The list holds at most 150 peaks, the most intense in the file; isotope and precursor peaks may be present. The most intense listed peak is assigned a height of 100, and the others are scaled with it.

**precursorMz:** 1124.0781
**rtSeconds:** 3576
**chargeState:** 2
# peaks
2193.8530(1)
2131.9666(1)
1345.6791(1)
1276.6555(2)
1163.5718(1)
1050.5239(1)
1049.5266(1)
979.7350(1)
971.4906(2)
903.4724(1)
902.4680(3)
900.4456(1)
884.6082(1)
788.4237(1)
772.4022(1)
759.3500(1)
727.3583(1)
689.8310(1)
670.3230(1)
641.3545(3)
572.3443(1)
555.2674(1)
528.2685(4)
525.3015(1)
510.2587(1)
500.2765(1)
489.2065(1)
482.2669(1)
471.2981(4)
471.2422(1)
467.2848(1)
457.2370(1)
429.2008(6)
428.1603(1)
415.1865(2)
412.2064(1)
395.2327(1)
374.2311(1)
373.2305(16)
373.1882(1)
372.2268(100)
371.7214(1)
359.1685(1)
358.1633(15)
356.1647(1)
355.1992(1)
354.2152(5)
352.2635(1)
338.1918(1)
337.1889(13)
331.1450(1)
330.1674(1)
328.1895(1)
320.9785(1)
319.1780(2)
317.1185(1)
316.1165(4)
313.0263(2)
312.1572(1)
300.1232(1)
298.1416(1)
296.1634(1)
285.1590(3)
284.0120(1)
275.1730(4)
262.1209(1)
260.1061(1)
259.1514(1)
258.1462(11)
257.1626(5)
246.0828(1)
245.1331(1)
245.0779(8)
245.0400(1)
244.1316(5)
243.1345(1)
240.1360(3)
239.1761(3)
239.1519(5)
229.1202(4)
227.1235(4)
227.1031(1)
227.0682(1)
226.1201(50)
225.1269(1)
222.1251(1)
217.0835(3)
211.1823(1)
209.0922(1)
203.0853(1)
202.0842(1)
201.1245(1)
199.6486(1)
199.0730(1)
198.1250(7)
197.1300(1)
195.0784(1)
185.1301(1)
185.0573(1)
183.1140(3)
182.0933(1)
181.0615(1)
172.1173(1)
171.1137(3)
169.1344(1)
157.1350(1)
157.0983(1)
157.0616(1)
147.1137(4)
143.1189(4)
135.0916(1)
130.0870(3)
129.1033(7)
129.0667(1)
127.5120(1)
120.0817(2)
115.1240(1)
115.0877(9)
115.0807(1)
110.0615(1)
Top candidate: AVIDELMQALNFNSETVPQK, probability 99%
Modifications: none | Elemental formula: C98H159N25O33S | Mass error: +7.3 ppm | Explained intensity: 76% | Backbone bonds with an ion: 15 of 19 | Source protein: Interleukin-12 subunit alpha (IL12A, P29459) | Position in protein: 161-180 | Taxon: Homo sapiens | Measured neutral mass: 2246.142 Da | Residues whose order the peaks leave open: A1-V2, I3-E5, S14-E15
Annotation: y1 (147.1137), y2 (275.1730), y3 (372.2268), y4 (471.2981), y5 (572.3443), y7 (788.4237), y8 (902.4680), y9 (1049.5266), y10 (1163.5718), y11 (1276.6555), b2 (171.1137), b5 (528.2685), b6 (641.3545), b7 (772.4022), b8 (900.4456), b9 (971.4906), b12 (1345.6791), y1-H2O (129.1033), y1-NH3 (130.0870), y2-H2O (257.1626), y2-NH3 (258.1462), y3-H2O (354.2152), y3-NH3 (355.1992), b5-H2O (510.2587), a2 (143.1189), a5 (500.2765), int. AL-CO (157.1350), int. VP-CO (169.1344), int. TV-H2O (183.1140), int. AL (185.1301), int. VP (197.1300), int. PQ-CO (198.1250), int. SE-H2O (199.0730), int. TV (201.1245), int. NS (202.0842), int. SE (217.0835), int. EL-H2O (225.1269), int. PQ (226.1201), int. DE-H2O (227.0682), int. ID (229.1202), int. EL (243.1345), int. DE (245.0779), int. LM (245.1331), int. MQ (260.1061), int. NF (262.1209), int. ETV-H2O (312.1572), int. VID (328.1895), int. ETV (330.1674), int. MQA (331.1450), int. IDE (358.1633), int. DELM (489.2065), Imm-F (120.0817), b2+i (172.1173), int. PQ+i (227.1235), int. DE+i (246.0828), y2-NH3+i (259.1514), int. IDE+i (359.1685), y3+i (373.2305), y3+2i (374.2311), y8+i (903.4724), y9+i (1050.5239)

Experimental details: The analysed material came from Homo sapiens. Ion dissociation was performed by HCD.